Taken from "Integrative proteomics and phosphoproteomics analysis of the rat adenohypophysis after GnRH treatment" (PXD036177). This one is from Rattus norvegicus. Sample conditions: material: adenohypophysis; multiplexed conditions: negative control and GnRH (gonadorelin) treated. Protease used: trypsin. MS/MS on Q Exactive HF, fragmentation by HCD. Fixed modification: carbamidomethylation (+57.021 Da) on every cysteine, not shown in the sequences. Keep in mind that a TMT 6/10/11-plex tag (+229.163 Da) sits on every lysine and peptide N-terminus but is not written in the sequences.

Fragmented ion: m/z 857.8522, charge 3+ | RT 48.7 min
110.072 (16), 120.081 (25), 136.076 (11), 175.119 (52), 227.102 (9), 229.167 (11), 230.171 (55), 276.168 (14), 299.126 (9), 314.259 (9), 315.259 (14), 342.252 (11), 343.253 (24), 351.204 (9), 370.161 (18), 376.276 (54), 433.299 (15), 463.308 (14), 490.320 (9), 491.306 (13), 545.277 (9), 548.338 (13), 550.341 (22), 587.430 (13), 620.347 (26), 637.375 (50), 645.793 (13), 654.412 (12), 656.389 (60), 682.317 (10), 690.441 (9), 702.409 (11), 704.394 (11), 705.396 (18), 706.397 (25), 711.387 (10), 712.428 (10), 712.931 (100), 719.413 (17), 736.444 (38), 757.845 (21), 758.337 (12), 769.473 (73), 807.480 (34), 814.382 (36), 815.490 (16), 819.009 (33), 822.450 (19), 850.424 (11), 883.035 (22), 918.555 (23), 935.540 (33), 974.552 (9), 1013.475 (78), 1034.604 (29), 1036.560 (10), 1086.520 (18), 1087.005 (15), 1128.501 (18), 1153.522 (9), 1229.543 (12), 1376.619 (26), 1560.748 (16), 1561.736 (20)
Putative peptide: KPAGPSVSELIVQAVSSSK - almost certain
Modified residues: only the fixed ones; Chemical formula: C106[13C]12H202N25[15N]3O34; Intensity explained: 48%; Bonds covered: 11 of 18; Protein: Histone H1.1 (H1-1, D4A3K5); Protein positions: 36-54; Order not fixed by the main ion series: P2-E9
Interpreted peaks: 376.276: y1, 463.308: y2, 550.341: y3, 637.375: y4, 736.444: y5, 807.480: y6, 935.540: y7, 1034.604: y8, 587.430: b1, 656.389: b9 2+, 712.931: b10 2+, 769.473: b11 2+, 819.009: b12 2+, 883.035: b13 2+, 918.555: b14 2+, 620.347: y4-NH3, 719.413: y5-NH3, 230.171: cleaved tag